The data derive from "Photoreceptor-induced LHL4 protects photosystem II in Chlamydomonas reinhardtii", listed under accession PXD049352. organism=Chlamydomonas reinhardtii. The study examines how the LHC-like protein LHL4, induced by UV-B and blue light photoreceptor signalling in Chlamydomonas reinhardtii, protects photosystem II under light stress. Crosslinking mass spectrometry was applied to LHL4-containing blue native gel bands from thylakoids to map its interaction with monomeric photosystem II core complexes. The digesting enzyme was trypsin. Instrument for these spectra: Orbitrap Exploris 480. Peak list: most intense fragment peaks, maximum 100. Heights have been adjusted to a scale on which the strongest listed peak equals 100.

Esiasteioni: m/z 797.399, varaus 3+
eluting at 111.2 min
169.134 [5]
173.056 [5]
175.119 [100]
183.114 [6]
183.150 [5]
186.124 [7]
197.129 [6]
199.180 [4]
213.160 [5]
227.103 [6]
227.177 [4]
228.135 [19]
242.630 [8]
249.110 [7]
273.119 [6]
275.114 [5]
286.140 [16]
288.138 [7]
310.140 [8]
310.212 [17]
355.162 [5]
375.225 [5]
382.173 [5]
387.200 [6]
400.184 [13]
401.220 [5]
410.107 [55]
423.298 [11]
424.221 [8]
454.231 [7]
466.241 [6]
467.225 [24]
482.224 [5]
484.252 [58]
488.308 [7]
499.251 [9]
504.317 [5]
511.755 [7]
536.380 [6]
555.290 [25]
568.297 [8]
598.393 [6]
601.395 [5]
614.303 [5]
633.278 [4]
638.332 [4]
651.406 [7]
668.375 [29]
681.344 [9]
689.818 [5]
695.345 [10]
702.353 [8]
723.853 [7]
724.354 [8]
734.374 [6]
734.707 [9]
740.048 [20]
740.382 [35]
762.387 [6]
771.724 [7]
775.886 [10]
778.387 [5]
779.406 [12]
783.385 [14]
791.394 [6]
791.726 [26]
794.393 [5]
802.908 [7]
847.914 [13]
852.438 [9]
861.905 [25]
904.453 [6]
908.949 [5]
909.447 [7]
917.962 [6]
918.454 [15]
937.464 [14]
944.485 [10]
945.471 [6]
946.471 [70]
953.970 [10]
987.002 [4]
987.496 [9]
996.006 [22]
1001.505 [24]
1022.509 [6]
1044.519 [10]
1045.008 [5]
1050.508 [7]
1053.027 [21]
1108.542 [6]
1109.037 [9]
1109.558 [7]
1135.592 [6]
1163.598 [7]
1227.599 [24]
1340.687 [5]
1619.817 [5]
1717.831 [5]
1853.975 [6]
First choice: not identified
Precursor neutral mass: 2389.175 Da